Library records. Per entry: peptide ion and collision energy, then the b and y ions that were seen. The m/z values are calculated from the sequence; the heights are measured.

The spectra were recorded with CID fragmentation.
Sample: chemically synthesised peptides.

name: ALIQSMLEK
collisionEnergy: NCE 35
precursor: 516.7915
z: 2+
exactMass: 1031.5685
peak_mz: [886.470, 848.455, 757.428, 735.371, 644.344, 607.312, 481.273, 426.271, 424.731, 389.239, 298.213, 276.155, 185.128]
y: [9.0, 60.0, 5.0, 65.0, 3.0, 46.0, 5.0, 11.0, 100.0, 7.0, 16.0, 5.0, 17.0]
annotation: ["b(8)+", "y(7)+", "b(7)+", "y(6)+", "b(6)+", "y(5)+", "y(8)++", "b(4)+", "y(7)++", "y(3)+", "b(3)+", "y(2)+", "b(2)+"]

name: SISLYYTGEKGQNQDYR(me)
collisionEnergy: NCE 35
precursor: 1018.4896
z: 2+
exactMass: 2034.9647
peak_mz: [1847.845, 1835.856, 1748.824, 1684.781, 1635.740, 1569.754, 1472.676, 1441.696, 1327.653, 1309.613, 1208.565, 1199.594, 1151.544, 1142.573, 1022.501, 974.974, 918.432, 894.406, 885.435, 874.916, 837.385, 828.414, 818.374, 785.381, 736.842, 727.366, 709.326, 664.330, 655.310, 604.786, 600.301, 595.283, 564.303, 467.225, 401.239, 352.198]
y: [3.0, 1.0, 1.0, 97.0, 18.0, 3.0, 48.0, 5.0, 8.0, 77.0, 68.0, 7.0, 14.0, 4.0, 7.0, 4.0, 49.0, 100.0, 1.0, 15.0, 11.0, 1.0, 21.0, 6.0, 17.0, 5.0, 18.0, 1.0, 5.0, 2.0, 2.0, 4.0, 3.0, 3.0, 1.0, 70.0]
annotation: ["b(16)+", "y(15)+", "y(14)+", "b(15)+", "y(13)+", "b(14)+", "y(12)+", "b(13)+", "b(12)+", "y(11)+", "y(10)+", "b(11)+", "y(9)+", "b(10)+", "y(8)+", "y(16)++", "y(15)++", "y(7)+", "b(8)+", "y(14)++", "y(6)+", "b(7)+", "y(13)++", "b(14)++", "y(12)++", "b(6)+", "y(5)+", "b(12)++", "y(11)++", "y(10)++", "b(11)++", "y(4)+", "b(5)+", "y(3)+", "b(4)+", "y(2)+"]

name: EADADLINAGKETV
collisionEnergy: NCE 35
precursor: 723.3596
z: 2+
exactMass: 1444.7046
peak_mz: [1328.633, 1245.632, 1227.585, 1130.605, 1098.543, 1059.568, 970.448, 944.541, 913.426, 842.389, 831.457, 728.346, 664.820, 623.320, 615.262, 614.296, 604.330, 549.775, 533.293, 530.288, 502.178, 476.271, 416.232, 387.151, 359.690, 348.177, 316.114, 219.134]
y: [1.0, 3.0, 17.0, 3.0, 9.0, 7.0, 5.0, 12.0, 13.0, 10.0, 22.0, 7.0, 100.0, 2.0, 23.0, 24.0, 16.0, 1.0, 25.0, 1.0, 5.0, 7.0, 4.0, 2.0, 1.0, 3.0, 3.0, 4.0]
annotation: ["b(13)+", "y(12)+", "b(12)+", "y(11)+", "b(11)+", "y(10)+", "b(10)+", "y(9)+", "b(9)+", "b(8)+", "y(8)+", "b(7)+", "b(13)++", "y(12)++", "b(6)+", "b(12)++", "y(6)+", "b(11)++", "y(5)+", "y(10)++", "b(5)+", "y(4)+", "y(8)++", "b(4)+", "y(7)++", "y(3)+", "b(3)+", "y(2)+"]